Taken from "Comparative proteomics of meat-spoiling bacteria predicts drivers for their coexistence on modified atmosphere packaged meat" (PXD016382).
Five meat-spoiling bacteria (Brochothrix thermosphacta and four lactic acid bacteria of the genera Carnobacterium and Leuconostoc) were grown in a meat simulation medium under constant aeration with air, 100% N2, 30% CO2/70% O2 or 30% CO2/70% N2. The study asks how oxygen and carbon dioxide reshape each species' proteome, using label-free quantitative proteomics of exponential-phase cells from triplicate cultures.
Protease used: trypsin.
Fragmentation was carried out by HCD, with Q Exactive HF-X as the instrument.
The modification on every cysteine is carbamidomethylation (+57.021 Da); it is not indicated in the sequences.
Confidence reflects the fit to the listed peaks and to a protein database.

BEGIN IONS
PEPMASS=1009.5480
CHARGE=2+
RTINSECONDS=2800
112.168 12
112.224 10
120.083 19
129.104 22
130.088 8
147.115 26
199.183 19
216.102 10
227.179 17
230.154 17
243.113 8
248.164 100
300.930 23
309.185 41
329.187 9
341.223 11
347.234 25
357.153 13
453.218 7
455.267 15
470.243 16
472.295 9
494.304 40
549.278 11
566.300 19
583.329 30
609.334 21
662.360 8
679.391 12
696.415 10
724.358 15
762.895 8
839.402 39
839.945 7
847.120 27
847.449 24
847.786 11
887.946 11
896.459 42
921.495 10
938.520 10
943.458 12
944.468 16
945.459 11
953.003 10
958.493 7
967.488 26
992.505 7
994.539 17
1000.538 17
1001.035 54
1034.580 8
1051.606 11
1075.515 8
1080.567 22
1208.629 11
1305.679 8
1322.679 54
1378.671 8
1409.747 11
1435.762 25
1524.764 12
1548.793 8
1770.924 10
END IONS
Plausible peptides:
  LLNNQINQLKDDDFVTK (very strong)
Modifications: none
Elemental formula: C88H144N24O30
Share of listed intensity explained: 68%
Cleavages seen: 15 of 16
Precursor neutral mass: 2017.081 Da
Order taken from the database: K10-D11
Assignments: 120.083 imm. F | 129.104 y1-18 | 130.088 y1-17 | 147.115 y1 | 199.183 a2 | 227.179 b2 | 230.154 y2-18 | 243.113 int. NQ | 248.164 y2 | 341.223 b3 | 347.234 y3 | 455.267 b4 | 470.243 int. LNNQ | 494.304 y4 | 566.300 b5-17 | 583.329 b5 | 609.334 y5 | 679.391 b6-17 | 696.415 b6 | 724.358 y6 | 762.895 b13^2+ | 887.946 y15-17^2+ | 896.459 y15^2+ | 921.495 b8-17 | 938.520 b8 | 953.003 y16^2+ | 967.488 y8 | 1000.538 prec-18^2+ | 1001.035 prec-17^2+ | 1034.580 b9-17 | 1051.606 b9 | 1080.567 y9 | 1208.629 y10 | 1322.679 y11 | 1409.747 b12 | 1435.762 y12 | 1770.924 b15